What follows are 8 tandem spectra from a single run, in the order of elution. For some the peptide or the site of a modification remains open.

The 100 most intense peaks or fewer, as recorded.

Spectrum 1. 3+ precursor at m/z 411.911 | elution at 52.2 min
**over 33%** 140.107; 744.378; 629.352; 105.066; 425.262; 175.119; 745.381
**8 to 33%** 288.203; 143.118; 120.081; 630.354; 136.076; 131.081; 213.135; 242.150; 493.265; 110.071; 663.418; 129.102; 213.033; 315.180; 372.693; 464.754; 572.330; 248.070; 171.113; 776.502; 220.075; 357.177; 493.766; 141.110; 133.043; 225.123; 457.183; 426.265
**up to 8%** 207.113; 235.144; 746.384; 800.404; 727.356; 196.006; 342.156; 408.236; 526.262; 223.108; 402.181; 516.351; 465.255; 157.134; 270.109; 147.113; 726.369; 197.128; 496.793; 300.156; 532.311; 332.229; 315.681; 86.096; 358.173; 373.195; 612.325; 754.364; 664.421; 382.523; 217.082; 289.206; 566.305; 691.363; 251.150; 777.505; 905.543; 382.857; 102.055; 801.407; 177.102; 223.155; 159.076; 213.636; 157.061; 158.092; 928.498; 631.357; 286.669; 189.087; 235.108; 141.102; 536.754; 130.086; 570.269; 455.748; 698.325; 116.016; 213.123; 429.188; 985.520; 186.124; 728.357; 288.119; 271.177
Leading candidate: AVASEIFK[+56.0262]GKK
ID confidence: 0.70
Labelled peaks: 86.10 immonium L/I; 102.06 immonium E; 120.08 immonium F; 129.10 y1-H2O; 130.09 y1-NH3; 143.12 a2; 147.11 y1; 171.11 b2; 242.15 b3; 332.23 y3; 496.79 y8(2+); 516.35 y4; 532.31 y9(2+); 663.42 y5; 664.42 y5 M+1; 776.50 y6; 777.51 y6 M+1; 905.54 y7

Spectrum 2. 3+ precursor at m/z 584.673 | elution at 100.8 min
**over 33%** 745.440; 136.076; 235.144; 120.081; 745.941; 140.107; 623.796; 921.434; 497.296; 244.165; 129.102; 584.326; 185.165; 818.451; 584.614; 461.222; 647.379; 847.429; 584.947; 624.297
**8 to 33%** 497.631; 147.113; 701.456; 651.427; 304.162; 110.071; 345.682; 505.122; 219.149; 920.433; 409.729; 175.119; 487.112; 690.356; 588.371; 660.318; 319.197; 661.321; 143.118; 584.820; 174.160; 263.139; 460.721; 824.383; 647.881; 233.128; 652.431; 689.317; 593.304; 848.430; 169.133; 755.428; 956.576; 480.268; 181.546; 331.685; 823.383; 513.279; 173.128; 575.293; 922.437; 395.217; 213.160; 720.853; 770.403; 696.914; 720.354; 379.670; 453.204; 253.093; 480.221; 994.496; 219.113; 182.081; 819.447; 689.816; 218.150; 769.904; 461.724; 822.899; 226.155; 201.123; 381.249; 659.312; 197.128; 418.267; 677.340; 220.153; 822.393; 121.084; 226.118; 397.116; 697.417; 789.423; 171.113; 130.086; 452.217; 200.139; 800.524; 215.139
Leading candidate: YVPVK[+56.0262]GDHVIGIVTAK
ID confidence: 0.90
Labelled peaks: 110.07 immonium H; 129.10 y1-H2O; 130.09 y1-NH3; 136.08 immonium Y; 147.11 y1; 200.14 y2-H2O; 201.12 y2-NH3; 218.15 y2; 235.14 a2; 263.14 b2; 319.20 y3; 381.25 internal PVK[+56.0262]; 418.27 y4; 497.30 y14(3+); 497.63 y14(3+) M+1; 588.37 y6; 647.38 y12(2+); 647.88 y12(2+) M+1; 690.36 internal PVK[+56.0262]GDH; 696.91 y13(2+); 697.42 y13(2+) M+1; 701.46 y7; 745.44 y14(2+); 745.94 y14(2+) M+1; 800.52 y8

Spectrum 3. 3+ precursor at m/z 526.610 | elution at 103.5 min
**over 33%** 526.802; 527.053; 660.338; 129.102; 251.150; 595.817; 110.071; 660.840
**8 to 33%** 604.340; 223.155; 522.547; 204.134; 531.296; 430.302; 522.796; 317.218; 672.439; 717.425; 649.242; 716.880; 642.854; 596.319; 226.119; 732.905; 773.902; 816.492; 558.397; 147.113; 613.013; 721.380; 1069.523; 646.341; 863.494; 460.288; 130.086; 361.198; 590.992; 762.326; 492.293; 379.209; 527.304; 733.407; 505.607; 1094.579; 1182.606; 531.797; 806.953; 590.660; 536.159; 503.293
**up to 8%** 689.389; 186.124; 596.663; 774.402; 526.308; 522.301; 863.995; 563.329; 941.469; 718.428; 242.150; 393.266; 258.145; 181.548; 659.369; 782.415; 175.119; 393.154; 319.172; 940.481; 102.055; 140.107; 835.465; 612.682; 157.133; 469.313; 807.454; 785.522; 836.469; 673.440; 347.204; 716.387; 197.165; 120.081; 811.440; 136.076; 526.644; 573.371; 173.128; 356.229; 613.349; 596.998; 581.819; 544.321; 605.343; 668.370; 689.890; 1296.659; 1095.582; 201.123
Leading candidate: C[+57.0215]C[+57.0215]SGAIIVLTK[+56.0262]SGR
ID confidence: 0.40
Labelled peaks: 175.12 y1; 319.17 y3; 503.29 y4; 536.16 b5; 604.34 y5; 605.34 y5 M+1; 649.24 b6; 717.43 y6; 718.43 y6 M+1; 762.33 b7; 816.49 y7

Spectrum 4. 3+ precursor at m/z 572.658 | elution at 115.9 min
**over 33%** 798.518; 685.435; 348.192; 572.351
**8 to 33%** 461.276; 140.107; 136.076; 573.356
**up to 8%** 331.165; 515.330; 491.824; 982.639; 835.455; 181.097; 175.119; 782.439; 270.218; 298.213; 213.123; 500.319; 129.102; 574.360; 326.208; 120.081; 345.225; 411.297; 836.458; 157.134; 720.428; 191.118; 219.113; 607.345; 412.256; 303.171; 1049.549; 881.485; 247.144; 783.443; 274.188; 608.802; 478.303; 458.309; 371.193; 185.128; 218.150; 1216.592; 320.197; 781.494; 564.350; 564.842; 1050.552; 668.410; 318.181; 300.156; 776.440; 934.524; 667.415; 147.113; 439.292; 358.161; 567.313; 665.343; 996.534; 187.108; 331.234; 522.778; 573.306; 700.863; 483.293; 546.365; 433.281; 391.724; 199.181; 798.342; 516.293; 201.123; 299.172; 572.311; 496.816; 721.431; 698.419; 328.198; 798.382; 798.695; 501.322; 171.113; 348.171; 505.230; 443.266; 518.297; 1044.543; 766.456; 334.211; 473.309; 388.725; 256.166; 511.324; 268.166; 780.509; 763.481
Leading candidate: KSPVAK[+56.0262]DVDLEFLAK
ID confidence: 0.35
Lower-ranked matches: K[+56.0262]SPVAKDVDLEFLAK - 0.05
The doubt is over which residue is modified.
Labelled peaks (top candidate): 120.08 immonium F; 129.10 y1-H2O; 147.11 y1; 201.12 y2-NH3; 218.15 y2; 331.23 y3; 334.21 b6(2+); 391.72 b7(2+); 412.26 b4; 461.28 y4-NH3; 478.30 y4; 483.29 b5; 607.35 y5; 667.42 b6; 720.43 y6; 721.43 y6 M+1; 782.44 b7; 783.44 b7 M+1; 835.46 y7; 836.46 y7 M+1; 934.52 y8; 996.53 b9; 1049.55 y9; 1050.55 y9 M+1

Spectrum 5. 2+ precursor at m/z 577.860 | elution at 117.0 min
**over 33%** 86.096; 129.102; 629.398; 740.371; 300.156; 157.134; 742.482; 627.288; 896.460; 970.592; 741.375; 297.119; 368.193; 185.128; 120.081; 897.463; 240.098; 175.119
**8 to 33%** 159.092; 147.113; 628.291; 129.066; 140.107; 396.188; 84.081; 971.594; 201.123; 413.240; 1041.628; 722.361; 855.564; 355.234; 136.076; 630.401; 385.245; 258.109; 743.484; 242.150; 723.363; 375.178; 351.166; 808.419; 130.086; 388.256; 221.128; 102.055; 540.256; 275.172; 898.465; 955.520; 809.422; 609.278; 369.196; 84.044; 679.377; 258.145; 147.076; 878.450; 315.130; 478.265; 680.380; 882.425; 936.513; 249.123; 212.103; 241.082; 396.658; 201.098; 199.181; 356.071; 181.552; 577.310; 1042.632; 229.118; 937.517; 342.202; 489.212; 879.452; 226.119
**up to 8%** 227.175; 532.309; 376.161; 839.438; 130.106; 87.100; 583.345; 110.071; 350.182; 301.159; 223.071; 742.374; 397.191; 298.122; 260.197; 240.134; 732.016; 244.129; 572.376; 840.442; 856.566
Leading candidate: LADLLGK[+56.0262]IQK
ID confidence: 0.90
Labelled peaks: 84.04 immonium Q-NH3; 84.08 immonium K-NH3; 86.10 immonium L/I; 87.10 immonium L/I M+1; 129.10 y1-H2O; 130.09 y1-NH3; 130.11 y1-H2O M+1; 147.11 y1; 157.13 a2; 185.13 b2; 258.15 y2-NH3; 275.17 y2; 300.16 b3; 301.16 b3 M+1; 342.20 internal DLL; 355.23 internal LGK[+56.0262]; 385.25 a4; 388.26 y3; 413.24 b4; 572.38 y4; 583.35 b6; 629.40 y5; 630.40 y5 M+1; 742.48 y6; 743.48 y6 M+1; 855.56 y7; 856.57 y7 M+1; 970.59 y8; 971.59 y8 M+1; 1041.63 y9; 1042.63 y9 M+1

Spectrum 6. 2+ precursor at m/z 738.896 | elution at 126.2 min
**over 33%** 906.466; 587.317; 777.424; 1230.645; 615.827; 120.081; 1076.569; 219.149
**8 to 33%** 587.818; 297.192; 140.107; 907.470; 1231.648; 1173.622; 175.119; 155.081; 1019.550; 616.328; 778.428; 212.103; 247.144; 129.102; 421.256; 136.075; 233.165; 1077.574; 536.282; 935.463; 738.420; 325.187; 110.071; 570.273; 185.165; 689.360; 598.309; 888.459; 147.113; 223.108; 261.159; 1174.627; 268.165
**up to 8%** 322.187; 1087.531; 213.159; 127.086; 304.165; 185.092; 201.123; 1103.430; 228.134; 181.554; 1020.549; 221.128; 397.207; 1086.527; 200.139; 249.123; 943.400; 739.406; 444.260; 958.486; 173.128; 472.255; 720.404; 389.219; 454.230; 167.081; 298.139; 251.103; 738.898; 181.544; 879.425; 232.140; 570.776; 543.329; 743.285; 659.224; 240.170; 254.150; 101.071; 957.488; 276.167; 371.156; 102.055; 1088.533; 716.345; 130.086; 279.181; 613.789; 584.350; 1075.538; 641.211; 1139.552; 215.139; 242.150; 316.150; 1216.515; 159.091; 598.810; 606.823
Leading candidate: VFGPGIEGK[+56.0262]DVFR
ID confidence: 0.90
Labelled peaks: 102.06 immonium E; 120.08 immonium F; 127.09 internal GP-CO; 155.08 internal GP; 175.12 y1; 212.10 internal GPG; 219.15 a2; 242.15 internal GK[+56.0262]; 247.14 b2; 268.17 internal PGI; 276.17 a3; 304.17 b3; 322.19 y2; 325.19 internal GPGI; 389.22 y6(2+); 397.21 internal PGIE; 421.26 y3; 454.23 internal PGIEG; 536.28 y4; 587.32 y10(2+); 587.82 y10(2+) M+1; 606.82 y11-H2O(2+); 615.83 y11(2+); 616.33 y11(2+) M+1; 689.36 y12(2+); 720.40 y5; 738.90 precursor(2+); 739.41 precursor(2+) M+1; 777.42 y6; 778.43 y6 M+1; 888.46 y7-H2O; 906.47 y7; 907.47 y7 M+1; 1019.55 y8; 1020.55 y8 M+1; 1076.57 y9; 1077.57 y9 M+1; 1173.62 y10; 1174.63 y10 M+1; 1230.65 y11; 1231.65 y11 M+1

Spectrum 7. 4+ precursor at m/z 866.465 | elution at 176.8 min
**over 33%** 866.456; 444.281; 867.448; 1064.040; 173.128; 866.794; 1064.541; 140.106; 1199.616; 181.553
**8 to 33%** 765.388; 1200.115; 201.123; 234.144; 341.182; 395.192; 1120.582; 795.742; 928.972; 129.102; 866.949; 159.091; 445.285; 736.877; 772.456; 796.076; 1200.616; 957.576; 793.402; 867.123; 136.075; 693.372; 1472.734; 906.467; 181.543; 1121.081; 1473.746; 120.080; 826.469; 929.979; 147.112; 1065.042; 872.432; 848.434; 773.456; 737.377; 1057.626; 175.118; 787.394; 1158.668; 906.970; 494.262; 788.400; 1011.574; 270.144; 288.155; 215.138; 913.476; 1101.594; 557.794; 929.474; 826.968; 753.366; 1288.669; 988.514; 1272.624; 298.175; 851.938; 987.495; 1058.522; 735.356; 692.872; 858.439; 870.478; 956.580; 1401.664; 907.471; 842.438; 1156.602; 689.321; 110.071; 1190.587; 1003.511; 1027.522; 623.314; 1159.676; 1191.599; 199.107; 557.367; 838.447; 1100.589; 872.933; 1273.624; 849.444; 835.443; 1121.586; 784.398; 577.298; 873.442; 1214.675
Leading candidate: EPLPPIQQHIWNMLNPPAEVTTK[+56.0262]SQIPLSK
ID confidence: 0.40
Labelled peaks: 110.07 immonium H; 129.10 y1-H2O; 147.11 y1; 159.09 immonium W; 199.11 a2; 234.14 y2; 298.18 internal PLS; 395.19 internal PPAE; 444.28 y4; 445.29 y4 M+1; 494.26 internal PPAEV; 557.37 y5; 772.46 y7; 773.46 y7 M+1; 784.40 b13-NH3(2+); 826.47 y15(2+); 826.97 y15(2+) M+1; 906.47 b15(2+); 906.97 b15(2+) M+1; 907.47 b15(2+) M+2; 956.58 y8; 1003.51 b17(2+); 1057.63 y9; 1158.67 y10; 1159.68 y10 M+1

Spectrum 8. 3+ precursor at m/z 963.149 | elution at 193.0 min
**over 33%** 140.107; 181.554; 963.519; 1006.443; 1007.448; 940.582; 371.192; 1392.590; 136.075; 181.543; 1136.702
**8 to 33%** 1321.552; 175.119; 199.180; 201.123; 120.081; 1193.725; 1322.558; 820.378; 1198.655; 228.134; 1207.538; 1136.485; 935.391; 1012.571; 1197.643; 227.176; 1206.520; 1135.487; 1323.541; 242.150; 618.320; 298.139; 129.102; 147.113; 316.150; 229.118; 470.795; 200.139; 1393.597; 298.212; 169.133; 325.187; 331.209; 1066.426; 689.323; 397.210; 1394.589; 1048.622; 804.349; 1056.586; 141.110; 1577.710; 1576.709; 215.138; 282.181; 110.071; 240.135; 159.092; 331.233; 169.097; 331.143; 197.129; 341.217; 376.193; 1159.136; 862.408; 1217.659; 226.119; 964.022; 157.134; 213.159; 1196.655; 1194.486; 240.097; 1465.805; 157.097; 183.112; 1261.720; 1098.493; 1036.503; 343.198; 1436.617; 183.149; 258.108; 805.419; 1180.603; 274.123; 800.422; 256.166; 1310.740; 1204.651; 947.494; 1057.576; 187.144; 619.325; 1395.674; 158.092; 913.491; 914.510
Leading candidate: ILAQATSDLVNAIK[+56.0262]ADAEGESDLENSR via the M+1 peak
ID confidence: 0.90
Labelled peaks: 158.09 y1-NH3; 175.12 y1; 199.18 a2; 227.18 b2; 258.11 internal ADA; 298.14 internal SDL-H2O; 298.21 b3; 316.15 internal SDL; 371.19 internal K[+56.0262]AD; 376.19 y3; 618.32 y5; 619.33 y5 M+1; 800.42 b8; 820.38 y7; 913.49 b9; 1006.44 y9; 1007.45 y9 M+1; 1012.57 b10; 1135.49 y10; 1136.49 y10 M+1; 1197.64 b12; 1198.66 b12 M+1; 1206.52 y11; 1310.74 b13; 1321.55 y12; 1322.56 y12 M+1; 1392.59 y13; 1393.60 y13 M+1; 1394.59 y13 M+2; 1576.71 y14; 1577.71 y14 M+1

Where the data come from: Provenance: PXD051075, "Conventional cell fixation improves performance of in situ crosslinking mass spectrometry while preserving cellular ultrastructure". Species listed for the study: Escherichia coli and Homo sapiens. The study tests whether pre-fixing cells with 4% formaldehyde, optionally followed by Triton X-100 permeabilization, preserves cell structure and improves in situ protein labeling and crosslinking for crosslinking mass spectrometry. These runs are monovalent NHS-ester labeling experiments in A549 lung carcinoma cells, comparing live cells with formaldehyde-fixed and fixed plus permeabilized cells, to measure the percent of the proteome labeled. The sample: strain: A549; material: cells; treatment: 4% formaldehyde fixation; dose: 1 mM labeling reagent; time: 30 min labeling; medium: Ham's F-12K with 10% FBS. Digestion: trypsin. The peptide ions were fragmented by HCD; the mass spectrometer was Orbitrap Eclipse.